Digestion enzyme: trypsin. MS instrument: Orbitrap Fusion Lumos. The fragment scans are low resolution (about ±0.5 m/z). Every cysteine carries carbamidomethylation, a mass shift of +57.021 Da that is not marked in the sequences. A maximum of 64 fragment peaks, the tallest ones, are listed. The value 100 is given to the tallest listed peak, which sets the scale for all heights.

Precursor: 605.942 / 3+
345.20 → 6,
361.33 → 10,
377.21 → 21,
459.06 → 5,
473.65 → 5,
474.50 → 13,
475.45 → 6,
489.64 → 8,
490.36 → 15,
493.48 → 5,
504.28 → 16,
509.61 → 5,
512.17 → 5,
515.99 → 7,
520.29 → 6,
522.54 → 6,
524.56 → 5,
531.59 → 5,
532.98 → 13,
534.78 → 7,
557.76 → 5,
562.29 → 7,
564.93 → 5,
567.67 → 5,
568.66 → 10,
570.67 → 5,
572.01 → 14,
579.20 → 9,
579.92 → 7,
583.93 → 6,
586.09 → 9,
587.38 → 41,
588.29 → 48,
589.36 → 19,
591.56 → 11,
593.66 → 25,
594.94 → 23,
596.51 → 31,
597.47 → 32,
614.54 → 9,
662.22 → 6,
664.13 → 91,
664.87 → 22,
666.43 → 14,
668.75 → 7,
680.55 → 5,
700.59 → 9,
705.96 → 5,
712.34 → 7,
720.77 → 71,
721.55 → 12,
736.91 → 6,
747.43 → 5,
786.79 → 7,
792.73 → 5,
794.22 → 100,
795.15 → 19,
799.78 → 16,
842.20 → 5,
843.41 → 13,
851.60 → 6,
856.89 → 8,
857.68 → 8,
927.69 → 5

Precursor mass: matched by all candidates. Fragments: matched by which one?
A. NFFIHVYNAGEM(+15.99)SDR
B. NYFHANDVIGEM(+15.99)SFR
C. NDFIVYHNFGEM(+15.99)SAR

NDFIVYHNFGEM(+15.99)SAR, choice C. b and y ions with a match: 6 for A, 4 for B and 12 for C.

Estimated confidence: 99%
What each peak is:
b3	377.21
b4	490.36
y9²⁺	532.98
y10²⁺	614.54
y11²⁺	664.13
y6	666.43
y12²⁺	720.77
y13²⁺	794.22
y14²⁺	851.60